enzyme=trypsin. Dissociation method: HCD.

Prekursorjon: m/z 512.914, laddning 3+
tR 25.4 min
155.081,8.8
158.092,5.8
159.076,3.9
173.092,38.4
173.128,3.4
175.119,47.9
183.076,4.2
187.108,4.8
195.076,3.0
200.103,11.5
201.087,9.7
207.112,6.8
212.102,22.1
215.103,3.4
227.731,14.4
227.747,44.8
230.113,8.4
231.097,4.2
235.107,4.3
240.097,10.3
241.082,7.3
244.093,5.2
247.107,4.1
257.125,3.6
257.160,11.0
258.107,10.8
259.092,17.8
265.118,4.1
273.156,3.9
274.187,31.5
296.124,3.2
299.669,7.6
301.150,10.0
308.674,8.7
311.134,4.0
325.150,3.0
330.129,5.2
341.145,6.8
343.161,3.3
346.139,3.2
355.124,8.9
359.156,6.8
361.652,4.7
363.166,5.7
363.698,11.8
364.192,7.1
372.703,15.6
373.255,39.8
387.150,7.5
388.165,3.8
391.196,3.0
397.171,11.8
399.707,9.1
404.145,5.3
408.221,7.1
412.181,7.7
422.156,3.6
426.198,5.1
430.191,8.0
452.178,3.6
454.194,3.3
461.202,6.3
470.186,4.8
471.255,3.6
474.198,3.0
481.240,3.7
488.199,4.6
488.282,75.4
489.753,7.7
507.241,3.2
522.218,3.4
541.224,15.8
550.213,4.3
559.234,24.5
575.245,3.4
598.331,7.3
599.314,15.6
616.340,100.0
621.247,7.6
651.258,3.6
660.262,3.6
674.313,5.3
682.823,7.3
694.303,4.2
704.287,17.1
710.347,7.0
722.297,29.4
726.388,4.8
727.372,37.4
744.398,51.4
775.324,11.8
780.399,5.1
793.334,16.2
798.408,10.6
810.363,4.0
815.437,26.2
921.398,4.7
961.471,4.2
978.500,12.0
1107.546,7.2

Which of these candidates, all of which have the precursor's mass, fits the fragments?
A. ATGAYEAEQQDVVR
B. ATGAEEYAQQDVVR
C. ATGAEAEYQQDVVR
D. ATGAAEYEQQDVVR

Candidate B. The number of matched b and y ions is 14 for A, 22 for B, 16 for C and 14 for D.

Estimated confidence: 99%
Fragment ions:
- 155.08: b2-H2O
- 158.09: y1-NH3
- 159.08: internal-TG
- 173.09: b2
- 175.12: y1
- 183.08: internal-AE-H2O
- 187.11: internal-DV-CO
- 200.10: internal-AQ
- 201.09: internal-AE
- 207.11: internal-YA-CO
- 212.10: b3-H2O
- 215.10: internal-DV
- 230.11: b3
- 231.10: internal-EE-CO
- 235.11: internal-YA
- 240.10: internal-GAE-H2O
- 241.08: internal-EE-H2O
- 244.09: internal-QD
- 257.13: internal-QQ
- 257.16: y2-NH3
- 258.11: internal-GAE
- 259.09: internal-EE
- 273.16: a4
- 274.19: y2
- 299.67: y5-H2O++
- 301.15: b4
- 308.67: y5++
- 330.13: internal-AEE
- 343.16: internal-QDV
- 359.16: internal-TGAE
- 363.17: internal-YAQ
- 363.70: y6-H2O++
- 364.19: y6-NH3++
- 372.70: y6++
- 373.26: y3
- 387.15: internal-GAEE
- 399.71: y7-NH3++
- 404.15: internal-EEY-H2O
- 408.22: y7++
- 412.18: b5-H2O
- 422.16: internal-EEY
- 430.19: b5
- 471.26: y4-NH3
- 481.24: y8-NH3++
- 488.28: y4
- 489.75: y8++
- 507.24: prec-NH3+++
- 541.22: b6-H2O
- 559.23: b6
- 598.33: y5-H2O
- 599.31: y5-NH3
- 616.34: y5
- 674.31: y12-NH3++
- 682.82: y12++
- 694.30: a7
- 704.29: b7-H2O
- 722.30: b7
- 726.39: y6-H2O
- 727.37: y6-NH3
- 744.40: y6
- 775.32: b8-H2O
- 793.33: b8
- 798.41: y7-NH3
- 815.44: y7
- 921.40: b9
- 961.47: y8-NH3
- 978.50: y8
- 1107.55: y9